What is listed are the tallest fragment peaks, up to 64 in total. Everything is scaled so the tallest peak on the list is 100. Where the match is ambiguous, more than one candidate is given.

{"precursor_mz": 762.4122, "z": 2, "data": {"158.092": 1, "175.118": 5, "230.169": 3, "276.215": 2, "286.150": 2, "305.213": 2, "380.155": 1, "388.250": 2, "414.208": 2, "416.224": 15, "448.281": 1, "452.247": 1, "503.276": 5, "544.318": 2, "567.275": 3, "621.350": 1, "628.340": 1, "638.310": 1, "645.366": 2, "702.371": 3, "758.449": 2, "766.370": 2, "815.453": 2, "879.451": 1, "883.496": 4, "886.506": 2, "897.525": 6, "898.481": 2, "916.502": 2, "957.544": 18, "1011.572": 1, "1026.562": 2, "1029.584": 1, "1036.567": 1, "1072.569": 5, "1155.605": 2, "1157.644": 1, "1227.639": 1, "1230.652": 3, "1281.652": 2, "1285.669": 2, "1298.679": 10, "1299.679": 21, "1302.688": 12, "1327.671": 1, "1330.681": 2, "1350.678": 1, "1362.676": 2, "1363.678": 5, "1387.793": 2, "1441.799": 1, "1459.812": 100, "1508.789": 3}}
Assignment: (tmtpro)-M(ox)DAQLTLQQR (0.99)
Modified residues: a TMTpro tag on the N-terminus and oxidation on M1
Chemical formula: C57[13C]7H111N17[15N]2O21S
Precursor mass error: +0.0 ppm
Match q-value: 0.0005
Protein match: NADH dehydrogenase [ubiquinone] 1 beta subcomplex subunit 7 (Ndufb7, Q9CR61)
Residues: 47-56
Taxon: Mus musculus
Measured neutral mass: 1522.810 Da
Annotation: 158.092 -> y1-NH3, 175.118 -> y1, 286.150 -> y2-NH3, 305.213 -> whole tag, 414.208 -> y3-NH3, 452.247 -> b1, 503.276 -> b2-CH4SO, 544.318 -> y4, 567.275 -> b2, 628.340 -> y5-NH3, 638.310 -> b3, 645.366 -> y5, 702.371 -> b4-CH4SO, 758.449 -> y6, 766.370 -> b4, 815.453 -> b5-CH4SO, 879.451 -> b5, 886.506 -> y7, 916.502 -> b6-CH4SO, 957.544 -> y8, 1029.584 -> b7-CH4SO, 1072.569 -> y9, 1157.644 -> b8-CH4SO

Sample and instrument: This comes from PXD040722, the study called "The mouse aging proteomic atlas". This one is from Mus musculus. Recorded for this sample: strain: C57BL/6J; genotype: wild type; mixed in run: ages 6, 15, 24 and 30 months. Proteins were proteolysed with trypsin. MS/MS acquired on Orbitrap Fusion Lumos.